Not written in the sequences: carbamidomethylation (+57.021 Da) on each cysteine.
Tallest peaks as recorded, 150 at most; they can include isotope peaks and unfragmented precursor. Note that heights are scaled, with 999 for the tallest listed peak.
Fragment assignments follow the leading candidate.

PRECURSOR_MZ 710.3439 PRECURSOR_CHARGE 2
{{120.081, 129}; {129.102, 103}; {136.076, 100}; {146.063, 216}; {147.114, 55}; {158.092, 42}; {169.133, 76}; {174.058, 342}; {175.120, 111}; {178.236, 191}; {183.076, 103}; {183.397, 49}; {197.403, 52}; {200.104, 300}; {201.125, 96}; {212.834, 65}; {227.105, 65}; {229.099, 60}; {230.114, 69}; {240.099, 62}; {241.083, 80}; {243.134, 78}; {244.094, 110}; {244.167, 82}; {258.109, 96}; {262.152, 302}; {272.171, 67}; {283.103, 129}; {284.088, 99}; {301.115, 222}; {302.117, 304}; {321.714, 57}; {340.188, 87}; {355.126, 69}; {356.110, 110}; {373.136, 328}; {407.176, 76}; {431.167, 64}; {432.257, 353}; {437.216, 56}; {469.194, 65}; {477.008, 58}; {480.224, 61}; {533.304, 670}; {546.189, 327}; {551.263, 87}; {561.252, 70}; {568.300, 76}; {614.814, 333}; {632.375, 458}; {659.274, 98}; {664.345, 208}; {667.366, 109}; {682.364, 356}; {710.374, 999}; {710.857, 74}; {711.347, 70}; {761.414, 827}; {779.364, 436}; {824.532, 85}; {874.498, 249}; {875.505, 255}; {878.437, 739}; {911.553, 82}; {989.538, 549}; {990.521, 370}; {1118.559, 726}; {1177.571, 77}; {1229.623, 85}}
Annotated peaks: 175.12 y1, 262.15 y2, 432.26 y4, 533.30 y5, 632.38 y6, 761.41 y7, 874.50 y8, 989.54 y9, 1118.56 y10, 174.06 b1, 302.12 b2, 431.17 b3, 546.19 b4, 659.27 b5, 158.09 y1-NH3, 1229.62 y11-NH3, 614.81 y11-H2O 2+, 146.06 a1, 201.13 internal-VT, 230.11 internal-QE-CO, 240.10 internal-QE-H2O, 243.13 internal-LE, 258.11 internal-QE, 355.13 internal-QED-H2O, 373.14 internal-QED, 875.51 y8 isotope
Top candidate: [Acetyl]-MQEDLEVTGISR (confident)
Elemental formula: C58H98N16O23S
Calculated monoisotopic mass: 1418.6711 Da
Error: +1.5 ppm
Cleavages seen: 10 of 11
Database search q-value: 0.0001
Observed mass: 1418.673 Da
Residues whose order the peaks leave open: G9-I10

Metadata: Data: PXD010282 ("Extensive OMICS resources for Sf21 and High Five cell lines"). Species listed for the study: Spodoptera frugiperda and Trichoplusia ni. The sample: strain: High Five; material: cells; extract: tryptic peptides, high pH reversed-phase prefractionated; method: MaxQuant Andromeda peak list, HCD FTMS. The proteins were cleaved with trypsin. Where isotope peaks gave a fragment's charge, it was converted to its singly charged m/z.